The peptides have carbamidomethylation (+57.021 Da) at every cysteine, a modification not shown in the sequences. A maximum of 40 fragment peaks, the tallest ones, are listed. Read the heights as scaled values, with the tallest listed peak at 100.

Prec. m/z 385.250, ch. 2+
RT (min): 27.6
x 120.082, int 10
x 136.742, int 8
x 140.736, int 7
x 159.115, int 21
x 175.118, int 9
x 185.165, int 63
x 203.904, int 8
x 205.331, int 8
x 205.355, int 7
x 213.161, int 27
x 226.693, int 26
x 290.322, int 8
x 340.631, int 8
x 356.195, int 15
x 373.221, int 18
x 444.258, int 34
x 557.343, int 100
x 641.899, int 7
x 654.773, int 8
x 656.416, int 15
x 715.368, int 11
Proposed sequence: IVLATPR, 95%
Mods: none | Matched intensity: 67% | Bond coverage: 5 of 6 | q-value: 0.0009 | From protein: Mis18-binding protein 1 (MIS18BP1, Q6P0N0) | Location: 342-348 | Species: Homo sapiens | Measured neutral mass: 768.485 Da | Order taken from the database: T5-P6
Peak identities:
- y(1), 175.118
- a(2), 185.165
- b(2), 213.161
- y(3)-NH3, 356.195
- y(3), 373.221
- y(4), 444.258
- y(5), 557.343
- y(6), 656.416

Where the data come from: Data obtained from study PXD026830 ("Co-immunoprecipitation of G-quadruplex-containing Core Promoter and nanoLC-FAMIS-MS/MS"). The sample analysed here came from Homo sapiens. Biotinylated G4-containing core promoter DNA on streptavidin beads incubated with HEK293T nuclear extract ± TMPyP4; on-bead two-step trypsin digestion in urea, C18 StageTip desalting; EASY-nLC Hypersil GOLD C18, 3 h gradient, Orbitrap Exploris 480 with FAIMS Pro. Recorded for this sample: strain: HEK293T; material: nuclear extract; extract: pull-down with biotinylated G4-containing core promoter DNA; treatment: vehicle (DMSO). Digest: trypsin. Instrument and fragmentation method: Orbitrap Exploris 480, HCD.